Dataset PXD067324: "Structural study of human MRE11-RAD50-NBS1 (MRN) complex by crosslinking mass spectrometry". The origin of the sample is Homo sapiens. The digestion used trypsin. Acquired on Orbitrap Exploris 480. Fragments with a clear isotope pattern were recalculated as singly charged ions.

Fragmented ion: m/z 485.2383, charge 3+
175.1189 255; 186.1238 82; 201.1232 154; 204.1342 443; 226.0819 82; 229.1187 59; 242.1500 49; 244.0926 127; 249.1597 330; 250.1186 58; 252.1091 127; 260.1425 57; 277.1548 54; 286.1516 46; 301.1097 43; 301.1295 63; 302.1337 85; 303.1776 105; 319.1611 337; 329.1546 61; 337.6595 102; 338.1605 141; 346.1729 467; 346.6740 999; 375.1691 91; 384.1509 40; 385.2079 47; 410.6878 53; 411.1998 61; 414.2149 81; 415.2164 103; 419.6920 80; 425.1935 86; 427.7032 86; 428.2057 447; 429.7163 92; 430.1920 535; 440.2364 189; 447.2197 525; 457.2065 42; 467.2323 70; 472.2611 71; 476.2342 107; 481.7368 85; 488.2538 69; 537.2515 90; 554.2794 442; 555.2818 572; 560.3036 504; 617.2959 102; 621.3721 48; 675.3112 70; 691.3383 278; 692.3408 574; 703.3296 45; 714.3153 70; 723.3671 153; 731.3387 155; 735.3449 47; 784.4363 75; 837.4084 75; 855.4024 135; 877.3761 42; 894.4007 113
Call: MKDIENYIQDGK
Confidence in the match: 99%
PTMs: none | Elemental formula: C62H100N16O22S | Calculated mass: 1452.6919 Da | Cleavages seen: 9 of 11 | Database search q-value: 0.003 | From protein: DNA repair protein RAD50 (RAD50, Q92878) | Position in protein: 958-969 | Taxon: Homo sapiens | Order not fixed by the main ion series: M1-K2, G11-K12
Fragment assignments: y2-H2O 186.1238, y2 204.1342, b2 260.1425, y3-NH3 302.1337, y3 319.1611, b3 375.1691, y4-NH3 430.1920, y4 447.2197, b4 488.2538, y5 560.3036, b5 617.2959, b6-NH3 714.3153, y6 723.3671, b6 731.3387, y7 837.4084, b7-NH3 877.3761, b7 894.4007